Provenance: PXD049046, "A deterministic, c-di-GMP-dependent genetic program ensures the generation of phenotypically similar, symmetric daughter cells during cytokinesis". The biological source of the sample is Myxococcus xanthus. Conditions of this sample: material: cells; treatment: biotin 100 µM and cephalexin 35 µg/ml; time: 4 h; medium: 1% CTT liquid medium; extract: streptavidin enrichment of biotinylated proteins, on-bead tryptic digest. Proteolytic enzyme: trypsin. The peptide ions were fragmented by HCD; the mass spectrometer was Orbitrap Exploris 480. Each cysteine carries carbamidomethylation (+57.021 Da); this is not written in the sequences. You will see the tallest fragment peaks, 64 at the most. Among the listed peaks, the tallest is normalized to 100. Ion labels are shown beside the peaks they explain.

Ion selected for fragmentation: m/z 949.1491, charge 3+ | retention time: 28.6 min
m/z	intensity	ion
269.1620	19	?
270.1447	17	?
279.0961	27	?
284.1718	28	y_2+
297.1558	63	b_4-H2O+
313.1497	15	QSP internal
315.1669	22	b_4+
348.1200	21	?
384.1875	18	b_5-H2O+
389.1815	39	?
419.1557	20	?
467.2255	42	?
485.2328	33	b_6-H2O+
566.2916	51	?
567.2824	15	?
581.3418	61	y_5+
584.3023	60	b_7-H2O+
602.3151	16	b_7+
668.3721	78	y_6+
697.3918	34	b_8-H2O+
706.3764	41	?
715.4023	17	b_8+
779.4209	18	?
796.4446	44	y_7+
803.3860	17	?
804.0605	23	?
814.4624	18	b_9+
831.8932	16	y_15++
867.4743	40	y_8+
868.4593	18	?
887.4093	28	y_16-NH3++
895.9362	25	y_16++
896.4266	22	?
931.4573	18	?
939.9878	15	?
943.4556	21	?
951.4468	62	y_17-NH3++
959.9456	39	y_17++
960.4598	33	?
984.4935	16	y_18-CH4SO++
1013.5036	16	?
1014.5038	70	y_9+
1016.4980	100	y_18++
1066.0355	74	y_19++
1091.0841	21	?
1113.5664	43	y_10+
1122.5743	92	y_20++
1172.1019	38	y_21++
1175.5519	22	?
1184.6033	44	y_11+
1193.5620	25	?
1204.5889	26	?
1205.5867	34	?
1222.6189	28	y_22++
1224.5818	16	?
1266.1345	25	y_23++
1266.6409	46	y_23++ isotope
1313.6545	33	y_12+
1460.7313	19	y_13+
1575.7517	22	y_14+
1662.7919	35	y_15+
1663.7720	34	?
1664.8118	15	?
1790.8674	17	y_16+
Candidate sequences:
* AATASTVLVLQQSDFEAVM(+15.99)AQSPSLHK, 0.99
Elemental formula: C123H201N33O42S; Precursor error: -2.6 ppm; Matched intensity: 67%; Cleavages seen: 20 of 26; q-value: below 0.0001; Species: Myxococcus xanthus; Observed mass: 2844.425 Da